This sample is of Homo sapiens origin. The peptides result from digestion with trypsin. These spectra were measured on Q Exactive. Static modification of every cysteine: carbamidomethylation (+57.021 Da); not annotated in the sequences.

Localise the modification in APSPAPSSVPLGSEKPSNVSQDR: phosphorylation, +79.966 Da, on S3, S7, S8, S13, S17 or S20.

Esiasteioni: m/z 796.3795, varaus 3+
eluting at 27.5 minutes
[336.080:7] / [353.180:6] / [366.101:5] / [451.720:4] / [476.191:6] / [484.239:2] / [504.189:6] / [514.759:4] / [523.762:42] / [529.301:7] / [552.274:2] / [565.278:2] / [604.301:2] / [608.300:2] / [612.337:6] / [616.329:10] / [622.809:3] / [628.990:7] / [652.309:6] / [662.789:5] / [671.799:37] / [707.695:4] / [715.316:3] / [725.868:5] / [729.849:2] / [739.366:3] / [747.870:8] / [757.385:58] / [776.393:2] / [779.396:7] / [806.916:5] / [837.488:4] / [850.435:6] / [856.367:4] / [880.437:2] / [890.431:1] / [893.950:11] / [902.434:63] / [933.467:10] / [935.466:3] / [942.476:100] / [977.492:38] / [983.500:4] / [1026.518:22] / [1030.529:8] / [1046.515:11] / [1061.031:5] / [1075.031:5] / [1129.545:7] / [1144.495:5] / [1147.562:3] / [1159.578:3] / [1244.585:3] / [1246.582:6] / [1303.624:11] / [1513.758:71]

What is seen for y17++ at 893.950, y18++ at 942.476 and y20++ at 1026.518 fits S3 and does not fit S7. The modification must be on S3, not on S8, to fit y17++ at 893.950, y18++ at 942.476 and y20++ at 1026.518. The assignment to S3 agrees with y14++ at 757.385, y18++ at 942.476 and y14 at 1513.758, while the assignment to S13 does not. APS(+79.97)PAPSSVPLGSEKPSNVSQDR, with S3 as the site.

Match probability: 99%
Ions assigned: 942.48 -> y18++ | 1513.76 -> y14 | 902.43 -> y8 | 757.39 -> y14++ | 1026.52 -> y20++ | 893.95 -> y17++ | 1303.62 -> y12 | 933.47 -> y18-H2O++ | 1030.53 -> y9 | 476.19 -> a5 | 652.31 -> y12++ | 850.44 -> y16++ | 612.34 -> PLGSEK internal | 504.19 -> b5 | 353.18 -> PAPS internal | 806.92 -> y15++ | 1061.03 -> y21-H3PO4++ | 451.72 -> y8++ | 856.37 -> b9-H2O | 1159.58 -> y10 | 604.30 -> y5 | 484.24 -> PLGSE internal | 776.39 -> b9-H3PO4